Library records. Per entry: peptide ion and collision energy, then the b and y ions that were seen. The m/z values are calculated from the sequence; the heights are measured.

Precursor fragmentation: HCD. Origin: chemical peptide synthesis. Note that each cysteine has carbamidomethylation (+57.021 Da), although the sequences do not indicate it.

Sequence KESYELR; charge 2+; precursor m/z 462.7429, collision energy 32
1. 175.1190|16 (y1)
2. 258.1448|6 (b2)
3. 288.2030|29 (y2)
4. 417.2456|5 (y3)
5. 580.3090|11 (y4)
6. 667.3409|87 (y5)
7. 796.3835|100 (y6)

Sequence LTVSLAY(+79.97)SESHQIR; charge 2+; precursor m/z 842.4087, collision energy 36
1. 175.1190|24 (y1)
2. 215.1390|40 (b2)
3. 288.2030|15 (y2)
4. 401.2395|11 (b4)
5. 416.2616|20 (y3)
6. 514.3235|2 (b5)
7. 550.2321|11 (y8++)
8. 553.3205|21 (y4)
9. 585.7506|29 (y9++)
10. 640.3525|43 (y5)
11. 642.2927|19 (y10++)
12. 685.8087|30 (y11++)
13. 735.3428|4 (y12++)
14. 769.3951|16 (y6)
15. 785.8667|7 (y13++)
16. 856.4272|59 (y7)
17. 1099.4568|64 (y8)
18. 1170.4939|100 (y9)
19. 1283.5780|32 (y10)
20. 1370.6100|49 (y11)
21. 1469.6785|13 (y12)

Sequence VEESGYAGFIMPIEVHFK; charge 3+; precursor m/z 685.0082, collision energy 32
1. 147.1128|8 (y1)
2. 229.1183|34 (b2)
3. 294.1812|7 (y2)
4. 358.1609|7 (b3)
5. 431.2401|24 (y3)
6. 435.2476|30 (y7++)
7. 445.1929|1 (b4)
8. 500.7679|9 (y8++)
9. 502.2144|2 (b5)
10. 530.3085|12 (y4)
11. 659.3511|13 (y5)
12. 665.2777|4 (b6)
13. 694.8734|1 (y12++)
14. 736.3148|2 (b7)
15. 772.4352|10 (y6)
16. 793.3363|13 (b8)
17. 848.4318|1 (y15++)
18. 869.4880|100 (y7)
19. 940.4047|14 (b9)
20. 1000.5284|35 (y8)
21. 1053.4888|4 (b10)
22. 1113.6125|16 (y9)
23. 1260.6809|4 (y10)
24. 1317.7024|10 (y11)
25. 1388.7395|5 (y12)

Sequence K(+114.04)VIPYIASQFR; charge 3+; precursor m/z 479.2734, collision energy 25
1. 175.1190|2 (y1)
2. 269.1426|2 (y4++)
3. 276.6788|3 (b4++)
4. 304.6612|6 (y5++)
5. 322.1874|7 (y2)
6. 342.2136|3 (b2)
7. 358.2105|2 (b5++)
8. 361.2032|3 (y6++)
9. 414.7525|3 (b6++)
10. 450.2459|9 (y3)
11. 455.2976|18 (b3)
12. 491.2613|5 (y8++)
13. 537.2780|49 (y4)
14. 552.3504|12 (b4)
15. 608.3151|100 (y5)
16. 715.4138|98 (b5)
17. 721.3992|17 (y6)
18. 828.4978|17 (b6)
19. 884.4625|2 (y7)
20. 899.5349|1 (b7)
21. 981.5153|3 (y8)

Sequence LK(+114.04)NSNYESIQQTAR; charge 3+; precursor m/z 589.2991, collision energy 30
1. 175.1190|8 (y1)
2. 246.1561|8 (y2)
3. 302.1641|6 (y5++)
4. 336.1772|4 (b5++)
5. 347.2037|17 (y3)
6. 356.2292|7 (b2)
7. 358.7061|4 (y6++)
8. 402.2221|2 (y7++)
9. 417.7089|6 (b6++)
10. 470.2722|5 (b3)
11. 475.2623|44 (y4)
12. 482.2302|3 (b7++)
13. 525.7462|3 (b8++)
14. 557.3042|5 (b4)
15. 603.3209|100 (y5)
16. 671.3471|30 (b5)
17. 716.4050|25 (y6)
18. 803.4370|87 (y7)
19. 834.4105|20 (b6)
20. 932.4796|21 (y8)
21. 963.4531|5 (b7)
22. 1050.4851|11 (b8)
23. 1095.5430|3 (y9)
24. 1163.5691|2 (b9)

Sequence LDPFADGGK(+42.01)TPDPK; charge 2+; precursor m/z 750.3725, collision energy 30
1. 147.1128|5 (y1)
2. 229.1183|6 (b2)
3. 244.1656|78 (y2)
4. 326.1711|5 (b3)
5. 456.2453|18 (y4)
6. 473.2395|5 (b4)
7. 478.7378|2 (y9++)
8. 514.2563|4 (y10++)
9. 544.2766|15 (b5)
10. 557.2930|7 (y5)
11. 587.7906|4 (y11++)
12. 636.3170|100 (y12++)
13. 693.8304|4 (y13++)
14. 727.3985|3 (y6)
15. 841.4414|19 (y8)
16. 956.4683|57 (y9)
17. 1027.5055|58 (y10)
18. 1044.4996|3 (b10)
19. 1174.5739|15 (y11)
20. 1271.6266|8 (y12)